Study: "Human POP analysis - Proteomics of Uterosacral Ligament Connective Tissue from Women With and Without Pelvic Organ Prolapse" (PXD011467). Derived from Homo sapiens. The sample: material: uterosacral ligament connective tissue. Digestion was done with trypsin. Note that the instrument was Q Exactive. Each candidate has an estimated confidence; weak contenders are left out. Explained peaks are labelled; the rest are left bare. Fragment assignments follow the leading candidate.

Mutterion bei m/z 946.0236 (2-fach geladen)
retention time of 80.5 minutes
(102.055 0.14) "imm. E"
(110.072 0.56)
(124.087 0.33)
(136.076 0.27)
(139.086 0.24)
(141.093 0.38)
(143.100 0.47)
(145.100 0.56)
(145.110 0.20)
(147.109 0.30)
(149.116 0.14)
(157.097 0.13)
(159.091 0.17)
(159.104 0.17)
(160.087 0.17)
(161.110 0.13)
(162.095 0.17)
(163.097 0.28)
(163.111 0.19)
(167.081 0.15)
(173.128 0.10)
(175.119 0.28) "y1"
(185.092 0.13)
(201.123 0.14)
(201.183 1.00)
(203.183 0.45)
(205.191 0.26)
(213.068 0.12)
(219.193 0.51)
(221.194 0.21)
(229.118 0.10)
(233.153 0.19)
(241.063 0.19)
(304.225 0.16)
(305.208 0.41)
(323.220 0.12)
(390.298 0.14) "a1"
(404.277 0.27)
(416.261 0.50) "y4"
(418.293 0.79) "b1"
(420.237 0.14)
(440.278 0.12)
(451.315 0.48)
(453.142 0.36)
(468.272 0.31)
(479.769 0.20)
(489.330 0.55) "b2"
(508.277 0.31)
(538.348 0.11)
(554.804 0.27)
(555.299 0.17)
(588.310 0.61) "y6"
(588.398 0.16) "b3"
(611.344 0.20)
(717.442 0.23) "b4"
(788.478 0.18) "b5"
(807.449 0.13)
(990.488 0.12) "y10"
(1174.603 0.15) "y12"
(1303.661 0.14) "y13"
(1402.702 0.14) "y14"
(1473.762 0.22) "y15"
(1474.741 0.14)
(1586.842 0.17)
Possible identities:
  [iTRAQ8plex]-LAVEALSSLDGDLAGR	0.99
Modified residues: an iTRAQ 8-plex tag on the N-terminus; Calculated monoisotopic mass: 1890.0365 Da; Precursor mass error: -2.0 ppm; From protein: Creatine kinase B-type (CKB, P12277); Protein's organism: Homo sapiens; Measured neutral mass: 1890.033 Da; Order taken from the database: S7-D10, G11-D12, L13-G15